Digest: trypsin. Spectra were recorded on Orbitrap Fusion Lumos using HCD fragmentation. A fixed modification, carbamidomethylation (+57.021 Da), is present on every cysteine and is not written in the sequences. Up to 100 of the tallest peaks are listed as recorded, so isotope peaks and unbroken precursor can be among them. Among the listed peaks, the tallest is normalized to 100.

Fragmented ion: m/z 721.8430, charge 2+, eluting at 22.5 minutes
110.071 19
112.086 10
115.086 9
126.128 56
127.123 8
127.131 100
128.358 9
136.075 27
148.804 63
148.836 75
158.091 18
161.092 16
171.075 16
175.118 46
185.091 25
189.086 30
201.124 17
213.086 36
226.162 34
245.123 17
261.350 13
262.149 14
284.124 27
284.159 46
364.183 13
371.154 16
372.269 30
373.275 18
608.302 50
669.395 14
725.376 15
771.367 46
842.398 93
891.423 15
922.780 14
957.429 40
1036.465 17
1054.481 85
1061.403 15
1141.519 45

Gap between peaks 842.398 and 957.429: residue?
The gap equals 115.031 and corresponds to aspartate (D), which has a residue mass of 115.027.

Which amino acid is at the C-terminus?
The residue is arginine (R).

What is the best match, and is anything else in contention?
1. STISPDAYSTGTSR	0.99

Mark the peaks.
112.086 [immonium R-NH3], 136.075 [immonium Y], 158.091 [y1-NH3], 161.092 [a2], 171.075 [b2-H2O], 175.118 [y1], 185.091 [int. SP], 189.086 [b2], 201.124 [int. IS], 213.086 [int. PD], 245.123 [y2-NH3], 262.149 [y2], 284.124 [int. PDA], 284.159 [b3-H2O], 371.154 [int. SPDA], 608.302 [y6], 771.367 [y7], 842.398 [y8], 957.429 [y9], 1036.465 [y10-H2O], 1054.481 [y10], 1141.519 [y11]

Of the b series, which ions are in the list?
b2.

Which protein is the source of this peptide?
2-isopropylmalate synthase (leuA, A0AA45L2Q1), residues 2 to 15.

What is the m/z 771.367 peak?
For m/z 771.367, the assignment is y7: the last 7 residues (YSTGTSR), charge 1+.